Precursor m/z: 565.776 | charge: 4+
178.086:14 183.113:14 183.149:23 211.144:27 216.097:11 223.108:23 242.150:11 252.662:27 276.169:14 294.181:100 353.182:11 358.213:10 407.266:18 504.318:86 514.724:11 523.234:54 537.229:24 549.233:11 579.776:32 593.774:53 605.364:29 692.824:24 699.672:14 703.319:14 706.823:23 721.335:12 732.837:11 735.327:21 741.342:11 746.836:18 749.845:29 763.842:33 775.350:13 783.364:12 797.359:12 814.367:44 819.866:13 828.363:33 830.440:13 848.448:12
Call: DFLQGSSC[+57.0215]IAGIYNETTKQK
Assignment confidence: 0.60
Also possible: none
Neutral mass: 2259.075 Da
Peak assignments: 242.150 (int IAG) | 252.662 (y4(2+)) | 294.181 (y5-18(2+)) | 358.213 (int TKQ) | 504.318 (y4) | 605.364 (y5) | 735.327 (b7) | 830.440 (y7-18) | 848.448 (y7)

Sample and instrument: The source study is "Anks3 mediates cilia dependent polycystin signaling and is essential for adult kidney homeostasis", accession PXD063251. The sample analysed here came from Mus musculus. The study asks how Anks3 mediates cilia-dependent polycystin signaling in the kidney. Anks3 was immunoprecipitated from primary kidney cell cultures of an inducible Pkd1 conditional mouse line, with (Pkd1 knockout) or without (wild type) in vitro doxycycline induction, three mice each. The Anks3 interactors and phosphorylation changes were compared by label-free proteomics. Sample details: strain: Pkd1 flox/flox; Pax8rtTA; TetOCre; material: primary kidney cell culture; extract: anti-Anks3 immunoprecipitate, 75 kDa gel band. Digestion protease: trypsin. These spectra were measured on Q Exactive Plus.